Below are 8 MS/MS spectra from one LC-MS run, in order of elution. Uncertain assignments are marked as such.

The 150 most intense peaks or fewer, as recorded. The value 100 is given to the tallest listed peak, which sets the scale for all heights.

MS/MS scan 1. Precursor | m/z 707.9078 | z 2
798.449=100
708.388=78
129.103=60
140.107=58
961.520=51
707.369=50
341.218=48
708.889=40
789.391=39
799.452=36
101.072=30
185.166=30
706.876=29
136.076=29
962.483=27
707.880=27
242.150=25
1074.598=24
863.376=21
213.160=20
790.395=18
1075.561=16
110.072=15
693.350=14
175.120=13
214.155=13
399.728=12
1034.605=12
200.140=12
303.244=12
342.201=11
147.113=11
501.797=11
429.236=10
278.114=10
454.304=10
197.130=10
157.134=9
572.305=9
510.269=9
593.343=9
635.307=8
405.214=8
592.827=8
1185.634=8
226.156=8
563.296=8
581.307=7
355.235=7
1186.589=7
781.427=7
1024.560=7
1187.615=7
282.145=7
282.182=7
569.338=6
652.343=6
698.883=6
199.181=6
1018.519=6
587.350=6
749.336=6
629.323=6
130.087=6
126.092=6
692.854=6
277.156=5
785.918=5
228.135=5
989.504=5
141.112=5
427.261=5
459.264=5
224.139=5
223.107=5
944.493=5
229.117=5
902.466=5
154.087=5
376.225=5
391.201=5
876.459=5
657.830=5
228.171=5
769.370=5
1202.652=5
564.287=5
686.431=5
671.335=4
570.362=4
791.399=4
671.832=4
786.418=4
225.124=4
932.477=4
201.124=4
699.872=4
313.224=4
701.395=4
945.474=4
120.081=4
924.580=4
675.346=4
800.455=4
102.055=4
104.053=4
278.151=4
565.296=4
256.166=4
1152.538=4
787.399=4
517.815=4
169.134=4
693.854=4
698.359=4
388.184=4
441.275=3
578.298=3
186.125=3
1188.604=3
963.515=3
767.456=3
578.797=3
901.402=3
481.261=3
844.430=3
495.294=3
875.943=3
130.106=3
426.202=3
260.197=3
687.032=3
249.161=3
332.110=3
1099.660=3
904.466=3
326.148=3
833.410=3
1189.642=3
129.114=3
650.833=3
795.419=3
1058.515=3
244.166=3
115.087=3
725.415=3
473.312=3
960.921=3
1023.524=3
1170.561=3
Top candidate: VLQLYPNNK(prop)AAK
Chance of being right: 90%
Alternative assignments: -
Fragment assignments: y7+ = 798.45 | y1-H2O+ = 129.10 | y8+ = 961.52 | b3+ = 341.22 | y7+ iso1 = 799.45 | imm. Q = 101.07 | a2+ = 185.17 | imm. Y = 136.08 | y9+ = 1074.60 | b2+ = 213.16 | y7++ = 399.73 | y2-H2O+ = 200.14 | y1+ = 147.11 | b4+ = 454.30 | internal-PNNK(prop) = 510.27 | internal-QLY = 405.21 | y10-NH3+ = 1185.63 | internal-PNNK(prop)A = 581.31 | internal-LQL = 355.24 | y7-NH3+ = 781.43 | internal-PNNK(prop)AA = 652.34 | y5+ = 587.35 | y1-NH3+ = 130.09 | y8-NH3+ = 944.49 | y10+ = 1202.65 | y2-NH3+ = 201.12 | a3+ = 313.22 | y6+ = 701.40 | y7+ iso2 = 800.46 | y8++ = 481.26 | y1-H2O+ iso1 = 130.11 | internal-PNN = 326.15 | y4+ = 473.31

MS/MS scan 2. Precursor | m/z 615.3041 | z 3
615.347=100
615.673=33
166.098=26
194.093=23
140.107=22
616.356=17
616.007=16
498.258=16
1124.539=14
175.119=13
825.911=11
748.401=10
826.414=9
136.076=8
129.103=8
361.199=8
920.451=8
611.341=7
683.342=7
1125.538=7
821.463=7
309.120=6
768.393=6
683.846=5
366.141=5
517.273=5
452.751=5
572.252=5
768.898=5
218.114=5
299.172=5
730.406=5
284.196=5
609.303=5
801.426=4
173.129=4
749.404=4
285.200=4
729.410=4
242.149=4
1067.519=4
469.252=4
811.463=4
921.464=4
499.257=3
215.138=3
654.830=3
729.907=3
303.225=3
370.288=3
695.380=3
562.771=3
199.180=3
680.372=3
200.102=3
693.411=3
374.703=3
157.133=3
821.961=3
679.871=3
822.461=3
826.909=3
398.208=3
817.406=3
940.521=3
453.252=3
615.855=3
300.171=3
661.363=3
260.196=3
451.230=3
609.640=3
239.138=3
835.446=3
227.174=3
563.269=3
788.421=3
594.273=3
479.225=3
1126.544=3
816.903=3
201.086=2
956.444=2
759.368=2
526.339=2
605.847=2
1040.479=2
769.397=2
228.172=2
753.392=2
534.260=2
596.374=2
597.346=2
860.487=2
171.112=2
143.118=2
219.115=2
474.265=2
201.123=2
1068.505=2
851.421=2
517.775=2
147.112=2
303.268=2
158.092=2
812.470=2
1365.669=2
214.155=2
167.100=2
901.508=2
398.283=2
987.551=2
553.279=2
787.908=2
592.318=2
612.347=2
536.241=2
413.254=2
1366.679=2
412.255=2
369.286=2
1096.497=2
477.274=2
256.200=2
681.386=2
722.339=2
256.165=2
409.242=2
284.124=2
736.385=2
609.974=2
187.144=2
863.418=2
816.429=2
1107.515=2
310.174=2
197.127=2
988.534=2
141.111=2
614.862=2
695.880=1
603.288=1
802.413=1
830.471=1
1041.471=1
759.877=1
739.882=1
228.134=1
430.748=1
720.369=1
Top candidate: GHNGLGK(prop)GFGDHIHWR
Chance of being right: 90%
Alternative assignments: -
Fragment assignments: y3+ = 498.26 | y9+ = 1124.54 | y1+ = 175.12 | y5+ = 748.40 | y2+ = 361.20 | y7+ = 920.45 | y4+ = 611.34 | y11++ = 683.34 | y9+ iso1 = 1125.54 | y13++ = 768.39 | y11++ iso1 = 683.85 | y13++ iso1 = 768.90 | internal-GK(prop)G = 299.17 | precursor-H2O+++ = 609.30 | y5+ iso1 = 749.40 | y8+ = 1067.52 | y3+ iso1 = 499.26 | y10++ = 654.83 | y9++ = 562.77 | y5++ = 374.70 | y14-NH3++ iso1 = 817.41 | precursor-H2O+++ iso1 = 609.64 | y9++ iso1 = 563.27 | y9+ iso2 = 1126.54 | y14-NH3++ = 816.90 | y13++ iso2 = 769.40 | y8++ = 534.26 | y1-NH3+ = 158.09 | y11+ = 1365.67 | y4+ iso1 = 612.35 | y11+ iso1 = 1366.68 | internal-GLGK(prop) = 412.26 | precursor-H2O+++ iso2 = 609.97 | y6+ = 863.42 | y9-NH3+ = 1107.52 | y12++ = 739.88 | internal-GLG = 228.13 | b7+ = 720.37

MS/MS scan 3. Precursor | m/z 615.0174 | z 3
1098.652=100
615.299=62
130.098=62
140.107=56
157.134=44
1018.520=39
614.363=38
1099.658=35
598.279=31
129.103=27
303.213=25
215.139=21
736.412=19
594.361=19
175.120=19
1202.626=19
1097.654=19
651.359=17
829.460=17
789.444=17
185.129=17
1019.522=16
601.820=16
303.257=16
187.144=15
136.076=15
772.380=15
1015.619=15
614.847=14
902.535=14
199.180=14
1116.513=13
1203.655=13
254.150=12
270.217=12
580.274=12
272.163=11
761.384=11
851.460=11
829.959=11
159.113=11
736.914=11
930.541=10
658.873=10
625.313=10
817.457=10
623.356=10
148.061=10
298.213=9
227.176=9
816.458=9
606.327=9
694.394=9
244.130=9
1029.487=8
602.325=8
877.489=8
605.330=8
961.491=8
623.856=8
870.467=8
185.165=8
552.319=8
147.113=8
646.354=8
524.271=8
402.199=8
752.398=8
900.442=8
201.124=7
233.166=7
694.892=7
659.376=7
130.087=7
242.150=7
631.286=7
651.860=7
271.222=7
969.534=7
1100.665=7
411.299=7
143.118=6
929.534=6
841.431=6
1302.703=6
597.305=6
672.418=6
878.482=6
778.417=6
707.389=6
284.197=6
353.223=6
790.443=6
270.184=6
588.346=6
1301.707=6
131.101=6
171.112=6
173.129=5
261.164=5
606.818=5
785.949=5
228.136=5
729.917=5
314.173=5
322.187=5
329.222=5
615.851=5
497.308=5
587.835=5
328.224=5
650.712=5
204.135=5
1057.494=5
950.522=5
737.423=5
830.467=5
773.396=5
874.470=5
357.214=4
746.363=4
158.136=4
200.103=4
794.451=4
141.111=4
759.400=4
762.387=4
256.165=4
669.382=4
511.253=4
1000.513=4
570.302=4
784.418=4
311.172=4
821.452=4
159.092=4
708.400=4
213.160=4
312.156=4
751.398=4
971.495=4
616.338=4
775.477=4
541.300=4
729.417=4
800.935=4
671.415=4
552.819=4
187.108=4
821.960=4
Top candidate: ALSVGLVK(prop)GSIDEVDKR selected as M+1
Chance of being right: 90%
Alternative assignments: -
Fragment assignments: a2+ = 157.13 | y9+ = 1018.52 | y2+ = 303.21 | y13++ = 736.41 | y1+ = 175.12 | y10+ = 1202.63 | y11++ = 651.36 | y15++ = 829.46 | b2+ = 185.13 | y9+ iso1 = 1019.52 | y10++ = 601.82 | b3-H2O+ = 254.15 | b3+ = 272.16 | y6+ = 761.38 | y15++ iso1 = 829.96 | y13++ iso1 = 736.91 | internal-SVG = 244.13 | y10++ iso1 = 602.33 | y16-NH3++ = 877.49 | y8+ = 961.49 | y5+ = 646.35 | y11++ iso1 = 651.86 | y11+ iso1 = 1302.70 | b4-H2O+ = 353.22 | internal-VGL = 270.18 | y11+ = 1301.71 | y14++ = 785.95 | y15++ iso2 = 830.47 | y7+ = 874.47 | internal-LSVG = 357.21 | a2+ iso1 = 158.14 | y6+ iso1 = 762.39 | y9-H2O+ = 1000.51

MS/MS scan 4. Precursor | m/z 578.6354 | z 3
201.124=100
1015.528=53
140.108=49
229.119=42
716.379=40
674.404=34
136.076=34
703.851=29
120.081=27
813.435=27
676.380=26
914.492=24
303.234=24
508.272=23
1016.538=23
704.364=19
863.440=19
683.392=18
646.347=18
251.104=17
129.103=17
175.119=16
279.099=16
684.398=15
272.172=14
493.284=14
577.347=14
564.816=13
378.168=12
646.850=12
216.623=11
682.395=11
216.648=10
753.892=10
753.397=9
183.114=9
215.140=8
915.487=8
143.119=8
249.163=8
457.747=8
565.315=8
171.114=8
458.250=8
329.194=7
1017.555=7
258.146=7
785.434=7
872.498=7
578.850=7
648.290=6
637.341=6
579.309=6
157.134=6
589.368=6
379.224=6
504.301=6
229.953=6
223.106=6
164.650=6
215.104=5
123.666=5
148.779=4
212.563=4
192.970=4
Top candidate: DLVDYITTHYK(prop)GPR
Chance of being right: 85%
Alternative assignments: -
Fragment assignments: a2+ = 201.12 | y8+ = 1015.53 | b2+ = 229.12 | imm. Y = 136.08 | y11++ = 703.85 | y6+ = 813.44 | y5+ = 676.38 | y7+ = 914.49 | y8++ = 508.27 | y8+ iso1 = 1016.54 | y10++ = 646.35 | internal-DY-CO = 251.10 | y1+ = 175.12 | internal-DY = 279.10 | y2+ = 272.17 | y9++ = 564.82 | internal-VDY = 378.17 | y10++ iso1 = 646.85 | y12++ iso1 = 753.89 | y12++ = 753.40 | internal-IT = 215.14 | y7+ iso1 = 915.49 | y7++ = 457.75 | y9++ iso1 = 565.32 | y7++ iso1 = 458.25 | y3+ = 329.19 | y10-H2O++ = 637.34 | internal-VD = 215.10

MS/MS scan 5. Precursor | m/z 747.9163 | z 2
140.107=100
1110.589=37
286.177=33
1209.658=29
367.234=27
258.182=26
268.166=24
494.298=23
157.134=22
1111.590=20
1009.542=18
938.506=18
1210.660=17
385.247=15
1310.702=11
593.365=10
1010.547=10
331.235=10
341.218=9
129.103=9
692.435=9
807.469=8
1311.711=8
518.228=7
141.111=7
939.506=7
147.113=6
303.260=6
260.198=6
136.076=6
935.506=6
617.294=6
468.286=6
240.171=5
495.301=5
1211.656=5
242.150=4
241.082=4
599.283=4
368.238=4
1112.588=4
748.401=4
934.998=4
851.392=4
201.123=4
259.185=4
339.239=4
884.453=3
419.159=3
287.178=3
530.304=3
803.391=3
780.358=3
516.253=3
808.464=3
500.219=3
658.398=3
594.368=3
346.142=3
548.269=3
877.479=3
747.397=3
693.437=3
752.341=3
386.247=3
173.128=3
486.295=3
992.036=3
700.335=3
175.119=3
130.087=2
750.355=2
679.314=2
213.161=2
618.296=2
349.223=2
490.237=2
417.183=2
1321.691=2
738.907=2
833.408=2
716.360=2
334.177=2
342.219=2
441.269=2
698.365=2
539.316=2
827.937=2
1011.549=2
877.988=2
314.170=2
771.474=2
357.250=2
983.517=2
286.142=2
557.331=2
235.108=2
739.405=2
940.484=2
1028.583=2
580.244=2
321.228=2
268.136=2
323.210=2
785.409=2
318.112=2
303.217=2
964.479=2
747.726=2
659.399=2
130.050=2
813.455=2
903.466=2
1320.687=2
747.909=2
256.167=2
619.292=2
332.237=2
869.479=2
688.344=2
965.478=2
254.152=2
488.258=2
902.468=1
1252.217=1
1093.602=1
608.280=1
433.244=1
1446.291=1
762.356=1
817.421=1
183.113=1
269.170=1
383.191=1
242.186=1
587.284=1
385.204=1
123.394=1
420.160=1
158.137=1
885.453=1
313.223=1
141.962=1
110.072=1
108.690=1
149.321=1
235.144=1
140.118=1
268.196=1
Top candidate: K(prop)TVTAMDVVYALK
Chance of being right: 90%
Alternative assignments: -
Fragment assignments: y10+ = 1110.59 | b2+ = 286.18 | y11+ = 1209.66 | b3-H2O+ = 367.23 | a2+ = 258.18 | b2-H2O+ = 268.17 | y4+ = 494.30 | a1+ = 157.13 | y10+ iso1 = 1111.59 | y9+ = 1009.54 | y8+ = 938.51 | y11+ iso1 = 1210.66 | b3+ = 385.25 | y12+ = 1310.70 | y5+ = 593.37 | y9+ iso1 = 1010.55 | y3+ = 331.24 | y1-H2O+ = 129.10 | y6+ = 692.44 | y7+ = 807.47 | y12+ iso1 = 1311.71 | y8+ iso1 = 939.51 | y1+ = 147.11 | y2+ = 260.20 | imm. Y = 136.08 | b4-H2O+ = 468.29 | y4+ iso1 = 495.30 | y11+ iso2 = 1211.66 | b3-H2O+ iso1 = 368.24 | y10+ iso2 = 1112.59 | internal-TV = 201.12 | a2+ iso1 = 259.19 | b8-H2O+ = 884.45 | internal-TAMD = 419.16 | b2+ iso1 = 287.18 | b7+ = 803.39 | y5+ iso1 = 594.37 | internal-MDV = 346.14 | y6+ iso1 = 693.44 | b3+ iso1 = 386.25 | internal-TV-CO = 173.13 | b4+ = 486.30 | y1-NH3+ = 130.09 | internal-AMDV = 417.18 | precursor-H2O++ = 738.91 | internal-VYA = 334.18 | b5-H2O+ = 539.32 | y9+ iso2 = 1011.55 | internal-DVV = 314.17 | a3+ = 357.25 | b9-H2O+ = 983.52 | b5+ = 557.33 | internal-YA = 235.11 | precursor-H2O++ iso1 = 739.41 | internal-AMD = 318.11 | b8+ iso1 = 903.47 | y3+ iso1 = 332.24 | b8+ = 902.47 | internal-VVYA = 433.24 | internal-TV-H2O = 183.11 | b2-H2O+ iso1 = 269.17 | y2-H2O+ = 242.19 | internal-TAMD iso1 = 420.16 | a1+ iso1 = 158.14 | b8-H2O+ iso1 = 885.45 | y3-H2O+ = 313.22

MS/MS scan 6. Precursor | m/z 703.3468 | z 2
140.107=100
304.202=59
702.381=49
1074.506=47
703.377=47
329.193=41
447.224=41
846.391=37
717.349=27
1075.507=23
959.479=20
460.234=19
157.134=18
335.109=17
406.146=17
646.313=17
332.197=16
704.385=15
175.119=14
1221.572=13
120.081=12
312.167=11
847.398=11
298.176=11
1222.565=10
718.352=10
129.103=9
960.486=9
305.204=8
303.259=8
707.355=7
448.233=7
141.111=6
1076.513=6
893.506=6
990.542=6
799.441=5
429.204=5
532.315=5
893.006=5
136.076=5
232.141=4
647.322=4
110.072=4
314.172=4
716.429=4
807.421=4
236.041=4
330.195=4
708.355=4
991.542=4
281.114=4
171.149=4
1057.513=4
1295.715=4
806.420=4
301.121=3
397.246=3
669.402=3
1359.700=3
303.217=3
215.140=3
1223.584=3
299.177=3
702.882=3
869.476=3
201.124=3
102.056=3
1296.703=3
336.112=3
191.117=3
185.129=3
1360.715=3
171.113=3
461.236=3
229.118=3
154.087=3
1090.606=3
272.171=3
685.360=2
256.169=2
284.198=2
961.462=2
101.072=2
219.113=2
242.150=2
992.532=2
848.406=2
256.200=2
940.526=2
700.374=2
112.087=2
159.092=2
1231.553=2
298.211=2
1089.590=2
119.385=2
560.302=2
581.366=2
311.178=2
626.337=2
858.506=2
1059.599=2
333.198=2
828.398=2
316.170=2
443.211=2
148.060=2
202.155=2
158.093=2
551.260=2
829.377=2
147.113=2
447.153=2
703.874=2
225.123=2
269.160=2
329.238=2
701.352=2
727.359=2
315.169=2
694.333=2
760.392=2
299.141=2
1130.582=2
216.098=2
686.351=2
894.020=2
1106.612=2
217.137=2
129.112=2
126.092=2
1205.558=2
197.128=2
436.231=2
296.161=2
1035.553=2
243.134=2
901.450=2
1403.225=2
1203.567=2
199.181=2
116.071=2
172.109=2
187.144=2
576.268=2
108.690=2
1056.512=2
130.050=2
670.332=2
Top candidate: K(prop)FDIEAWMPGR
Chance of being right: 85%
Alternative assignments: -
Fragment assignments: a2+ = 304.20 | y9+ = 1074.51 | y3+ = 329.19 | b3+ = 447.22 | y7+ = 846.39 | y6+ = 717.35 | y9+ iso1 = 1075.51 | y8+ = 959.48 | y4+ = 460.23 | a1+ = 157.13 | y5+ = 646.31 | b2+ = 332.20 | y1+ = 175.12 | y10+ = 1221.57 | imm. F = 120.08 | y3-NH3+ = 312.17 | y7+ iso1 = 847.40 | y10+ iso1 = 1222.57 | y6+ iso1 = 718.35 | y8+ iso1 = 960.49 | a2+ iso1 = 305.20 | y9+ iso2 = 1076.51 | a4+ = 532.32 | y2+ = 232.14 | y5+ iso1 = 647.32 | internal-IEA = 314.17 | y3+ iso1 = 330.20 | internal-IE-CO = 215.14 | internal-DI-CO = 201.12 | imm. E = 102.06 | y4+ iso1 = 461.24 | internal-DI = 229.12 | y7+ iso2 = 848.41 | imm. R-NH3 = 112.09 | imm. W = 159.09 | b4+ = 560.30 | b2+ iso1 = 333.20 | y4-NH3+ = 443.21 | y1-NH3+ = 158.09 | internal-IE-H2O = 225.12 | b2-NH3+ = 315.17 | b6+ = 760.39 | imm. R = 129.11 | internal-IEA-H2O = 296.16 | internal-IE = 243.13 | y10-H2O+ = 1203.57

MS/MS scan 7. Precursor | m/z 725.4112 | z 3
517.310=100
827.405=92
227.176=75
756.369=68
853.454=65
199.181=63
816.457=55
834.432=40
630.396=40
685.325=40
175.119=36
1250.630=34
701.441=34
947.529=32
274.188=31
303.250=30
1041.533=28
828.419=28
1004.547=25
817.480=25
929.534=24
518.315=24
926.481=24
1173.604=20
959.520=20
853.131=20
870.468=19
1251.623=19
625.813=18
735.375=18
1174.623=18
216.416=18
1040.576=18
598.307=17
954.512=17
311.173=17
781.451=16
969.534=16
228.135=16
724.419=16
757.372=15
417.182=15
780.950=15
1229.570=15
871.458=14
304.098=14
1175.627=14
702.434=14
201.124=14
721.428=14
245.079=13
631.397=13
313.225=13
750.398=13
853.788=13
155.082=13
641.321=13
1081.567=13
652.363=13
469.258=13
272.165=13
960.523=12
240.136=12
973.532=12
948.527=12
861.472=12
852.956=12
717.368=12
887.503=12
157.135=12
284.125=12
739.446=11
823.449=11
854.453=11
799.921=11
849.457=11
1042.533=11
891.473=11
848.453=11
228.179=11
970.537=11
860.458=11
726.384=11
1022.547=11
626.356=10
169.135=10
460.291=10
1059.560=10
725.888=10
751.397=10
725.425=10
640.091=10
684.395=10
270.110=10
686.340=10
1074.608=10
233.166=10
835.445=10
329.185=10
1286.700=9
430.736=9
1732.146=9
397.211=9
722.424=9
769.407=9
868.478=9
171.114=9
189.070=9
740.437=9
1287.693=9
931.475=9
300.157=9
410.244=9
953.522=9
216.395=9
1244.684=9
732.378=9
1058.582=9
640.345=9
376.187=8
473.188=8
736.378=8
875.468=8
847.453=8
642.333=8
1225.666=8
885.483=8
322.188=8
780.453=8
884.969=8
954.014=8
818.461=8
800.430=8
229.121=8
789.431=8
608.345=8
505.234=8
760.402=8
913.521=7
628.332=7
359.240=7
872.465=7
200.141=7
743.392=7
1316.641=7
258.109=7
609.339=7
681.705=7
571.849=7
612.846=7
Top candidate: EKAPSIIFIDELDAIGTK(prop)R selected as M+2
Chance of being right: 90%
Alternative assignments: -
Fragment assignments: y4+ = 517.31 | y7+ = 816.46 | y5+ = 630.40 | y1+ = 175.12 | y6+ = 701.44 | y8+ = 929.53 | y4+ iso1 = 518.32 | y10+ = 1173.60 | y9-H2O+ = 1040.58 | b3-H2O+ = 311.17 | b7-H2O+ = 721.43 | y5+ iso1 = 631.40 | b2-H2O+ = 240.14 | b7+ = 739.45 | b16-NH3++ = 848.45 | b6+ = 626.36 | y3+ = 460.29 | y6-NH3+ = 684.40 | b3+ = 329.19 | y11+ = 1286.70 | b8-H2O+ = 868.48 | y11+ iso1 = 1287.69 | internal-LDA = 300.16 | y9+ = 1058.58 | internal-FID = 376.19 | internal-DELD = 473.19 | b11-H2O+ = 1225.67 | b6-H2O+ = 608.35 | internal-FIDE = 505.23 | y16-H2O++ = 913.52 | y2+ = 359.24

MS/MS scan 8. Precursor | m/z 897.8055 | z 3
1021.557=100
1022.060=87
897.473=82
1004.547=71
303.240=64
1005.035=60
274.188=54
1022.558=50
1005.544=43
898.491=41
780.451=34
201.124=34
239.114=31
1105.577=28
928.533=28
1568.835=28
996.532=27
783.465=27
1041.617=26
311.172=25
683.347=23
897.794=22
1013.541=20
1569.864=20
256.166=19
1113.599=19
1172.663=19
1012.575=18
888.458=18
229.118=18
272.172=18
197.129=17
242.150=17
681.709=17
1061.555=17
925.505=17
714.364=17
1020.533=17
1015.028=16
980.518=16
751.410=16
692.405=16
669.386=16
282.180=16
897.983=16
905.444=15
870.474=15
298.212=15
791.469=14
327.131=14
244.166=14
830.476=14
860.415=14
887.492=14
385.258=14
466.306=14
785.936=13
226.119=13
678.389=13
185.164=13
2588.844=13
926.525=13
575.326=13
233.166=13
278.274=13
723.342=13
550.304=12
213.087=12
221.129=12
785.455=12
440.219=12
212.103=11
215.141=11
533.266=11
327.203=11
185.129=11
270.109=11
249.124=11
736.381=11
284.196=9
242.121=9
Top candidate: HTVTMIPGDGIGPELMLHVK(prop)SVFR selected as M+1
Chance of being right: 40%
Alternative assignments: -
Fragment assignments: precursor+++ = 897.47 | y18++ = 1004.55 | b2+ = 239.11 | y7+ = 928.53 | y13+ = 1568.84 | y8+ = 1041.62 | b6+ = 683.35 | y9+ = 1172.66 | y5+ = 692.41 | y6+ = 791.47

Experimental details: Derived from Homo sapiens. Experimental condition: strain: U2OS; material: cells (histone gel bands from total extract). Proteolysis: trypsin. Instrument and fragmentation method: Q Exactive HF, HCD.